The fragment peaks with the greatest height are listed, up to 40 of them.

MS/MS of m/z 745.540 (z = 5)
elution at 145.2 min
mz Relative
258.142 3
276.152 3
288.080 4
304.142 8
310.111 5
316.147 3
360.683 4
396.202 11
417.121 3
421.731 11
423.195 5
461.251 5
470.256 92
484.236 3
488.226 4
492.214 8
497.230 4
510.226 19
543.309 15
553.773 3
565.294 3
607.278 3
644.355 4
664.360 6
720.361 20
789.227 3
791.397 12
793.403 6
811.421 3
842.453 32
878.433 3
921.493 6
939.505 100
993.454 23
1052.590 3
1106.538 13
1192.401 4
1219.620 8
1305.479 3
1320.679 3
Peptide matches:
#1 GHDLSPLASDILTNTS(ph)GSMDEGDDYLPPTTPAVEK (0.30)
#2 GHDLSPLASDILTNTSGS(ph)MDEGDDYLPPTTPAVEK (0.30)
#3 GHDLSPLASDILTNT(ph)SGSMDEGDDYLPPTTPAVEK (0.15)
#4 GHDLSPLASDILTNTSGSMDEGDDY(ph)LPPTTPAVEK (0.15)
Same sequence; the site is what is uncertain.
From protein: Microtubule-associated protein 2 (Map2, P15146)
Precursor neutral mass: 3722.664 Da
Peak annotations (best match):
258.142 → y2-H2O
276.152 → y2
288.080 → int(GDD)
304.142 → b6++
310.111 → b3
316.147 → int(DLS)
360.683 → b7++
396.202 → b8++
417.121 → int(DEGD)
421.731 → y8++
423.195 → b4
461.251 → y9-H2O++
470.256 → y9++
484.236 → int(PLASD)
488.226 → b10-H2O++
492.214 → b5-H2O
497.230 → b10++
510.226 → b5
543.309 → y5
553.773 → b11++
565.294 → int(PPTTPA)
607.278 → b6
644.355 → y6
720.361 → b7
791.397 → b8
842.453 → y8
878.433 → b9
921.493 → y9-H2O
939.505 → y9
993.454 → b10
1052.590 → y10
1106.538 → b11
1219.620 → b12

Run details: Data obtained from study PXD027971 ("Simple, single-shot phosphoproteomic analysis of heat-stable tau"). The study covers Macaca mulatta and Rattus norvegicus. Protein cleavage by trypsin. Instrument used: Q Exactive.